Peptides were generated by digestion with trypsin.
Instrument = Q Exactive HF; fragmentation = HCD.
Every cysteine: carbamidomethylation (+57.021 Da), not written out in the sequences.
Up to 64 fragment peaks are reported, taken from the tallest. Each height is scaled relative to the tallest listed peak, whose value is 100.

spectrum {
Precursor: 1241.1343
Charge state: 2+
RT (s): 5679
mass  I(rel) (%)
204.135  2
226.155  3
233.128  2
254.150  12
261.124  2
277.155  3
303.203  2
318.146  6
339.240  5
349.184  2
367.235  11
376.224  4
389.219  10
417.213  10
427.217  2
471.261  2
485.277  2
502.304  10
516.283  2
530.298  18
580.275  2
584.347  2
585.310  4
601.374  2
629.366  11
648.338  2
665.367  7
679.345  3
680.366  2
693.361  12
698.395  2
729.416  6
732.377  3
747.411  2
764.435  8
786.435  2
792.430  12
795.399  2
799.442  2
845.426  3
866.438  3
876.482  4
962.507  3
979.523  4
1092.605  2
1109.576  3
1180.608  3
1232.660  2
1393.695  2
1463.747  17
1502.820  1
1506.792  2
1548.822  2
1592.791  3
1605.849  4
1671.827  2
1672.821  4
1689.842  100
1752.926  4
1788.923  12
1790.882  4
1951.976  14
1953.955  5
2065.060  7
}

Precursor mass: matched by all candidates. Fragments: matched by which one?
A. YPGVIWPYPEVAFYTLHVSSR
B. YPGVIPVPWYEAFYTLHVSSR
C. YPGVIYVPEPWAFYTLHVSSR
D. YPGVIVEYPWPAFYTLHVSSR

YPGVIYVPEPWAFYTLHVSSR, choice C.

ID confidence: 99%
Annotated peaks: a2+ at 233.128, internal PGV at 254.150, b2+ at 261.124, internal IY at 277.155, b3+ at 318.146, y3+ at 349.184, internal PGVI at 367.235, internal VIY at 376.224, a4+ at 389.219, b4+ at 417.213, a5+ at 502.304, b5+ at 530.298, y5+ at 585.310, internal PGVIYV at 629.366, a6+ at 665.367, b6+ at 693.361, y6+ at 698.395, y12++ at 732.377, a7+ at 764.435, b7+ at 792.430, y7+ at 799.442, y14++ at 845.426, y8+ at 962.507, y9+ at 1109.576, y10+ at 1180.608, y12+ at 1463.747, y13+ at 1592.791, y14-H2O+ at 1671.827, y14-NH3+ at 1672.821, y14+ at 1689.842, y15+ at 1788.923, y16+ at 1951.976, y17+ at 2065.060